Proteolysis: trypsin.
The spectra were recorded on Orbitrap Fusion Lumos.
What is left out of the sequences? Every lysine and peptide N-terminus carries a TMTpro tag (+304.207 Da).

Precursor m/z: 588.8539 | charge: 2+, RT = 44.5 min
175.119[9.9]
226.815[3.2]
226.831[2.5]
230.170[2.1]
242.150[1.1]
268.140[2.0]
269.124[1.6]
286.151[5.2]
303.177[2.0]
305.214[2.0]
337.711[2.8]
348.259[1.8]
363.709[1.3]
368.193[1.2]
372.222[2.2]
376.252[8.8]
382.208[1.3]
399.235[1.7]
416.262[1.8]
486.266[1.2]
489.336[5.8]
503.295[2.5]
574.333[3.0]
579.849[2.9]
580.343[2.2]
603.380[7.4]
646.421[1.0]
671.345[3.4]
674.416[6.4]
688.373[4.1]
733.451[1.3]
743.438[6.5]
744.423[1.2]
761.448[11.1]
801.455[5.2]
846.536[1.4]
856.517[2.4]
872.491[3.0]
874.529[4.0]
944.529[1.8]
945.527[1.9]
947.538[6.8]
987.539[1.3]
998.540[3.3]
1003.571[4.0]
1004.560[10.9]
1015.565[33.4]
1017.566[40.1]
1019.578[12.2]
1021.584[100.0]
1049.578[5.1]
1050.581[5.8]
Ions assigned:
m/z 175.119: y1
m/z 303.177: y2
m/z 416.262: y3
m/z 503.295: y4
m/z 574.333: y5
m/z 688.373: y6
m/z 801.455: y7
m/z 376.252: b1
m/z 489.336: b2
m/z 603.380: b3
m/z 674.416: b4
m/z 761.448: b5
m/z 874.529: b6
m/z 286.151: y2-NH3
m/z 399.235: y3-NH3
m/z 486.266: y4-NH3
m/z 671.345: y6-NH3
m/z 743.438: b5-H2O
m/z 744.423: b5-NH3
m/z 856.517: b6-H2O
m/z 348.259: a1
m/z 646.421: a4
m/z 733.451: a5
m/z 846.536: a6
m/z 579.849: p-H2O(2+)
m/z 580.343: p-NH3(2+)
m/z 305.214: tag ion
Top hit: AINASLQR
Est. probability: 0.99
Calculated monoisotopic mass: 1175.6947 Da | Precursor error: -1.2 ppm | Cleavages seen: 7 of 7 | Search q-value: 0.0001